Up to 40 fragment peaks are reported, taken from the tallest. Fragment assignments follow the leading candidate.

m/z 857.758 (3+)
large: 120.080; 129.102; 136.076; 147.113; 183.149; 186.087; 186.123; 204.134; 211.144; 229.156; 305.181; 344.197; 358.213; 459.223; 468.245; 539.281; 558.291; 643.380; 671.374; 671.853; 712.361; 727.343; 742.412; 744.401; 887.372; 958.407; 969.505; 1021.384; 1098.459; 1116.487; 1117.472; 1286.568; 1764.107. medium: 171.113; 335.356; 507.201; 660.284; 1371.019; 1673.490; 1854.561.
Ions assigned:
1116.487 → y11+
305.181 → y3+
120.080 → imm. F
204.134 → y2+
887.372 → y8+
969.505 → b10-H2O+
671.374 → b6+
468.245 → y4+
539.281 → y5+
727.343 → y7+
459.223 → PFVD internal
742.412 → b7+
958.407 → y9+
1098.459 → y11-H2O+
558.291 → PFVDV internal
183.149 → a2+
136.076 → imm. Y
211.144 → b2+
358.213 → b3+
147.113 → y1+
643.380 → a6+
344.197 → PFV internal
129.102 → y1-H2O+
186.087 → GQ internal
186.123 → y2-H2O+
171.113 → VA internal
Call: LPFVDVATGSLGQGLGTAC(cam)GMAYTGK [high, 99%]
PTMs: carbamidomethylation on C19
Calculated monoisotopic mass: 2570.2509 Da
Backbone bonds with an ion: 13 of 25
Protein's organism: Homo sapiens
Stretches of unproven order: L1-P2, V4-V6, T8-L15, G16-T17, G20-M21

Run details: The sample comes from Homo sapiens. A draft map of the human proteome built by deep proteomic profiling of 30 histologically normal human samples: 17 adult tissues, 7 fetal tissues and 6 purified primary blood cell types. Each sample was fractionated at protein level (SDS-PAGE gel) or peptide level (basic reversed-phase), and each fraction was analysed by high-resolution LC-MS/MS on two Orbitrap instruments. Digestion of the proteins employed trypsin. Precursor fragmentation: HCD.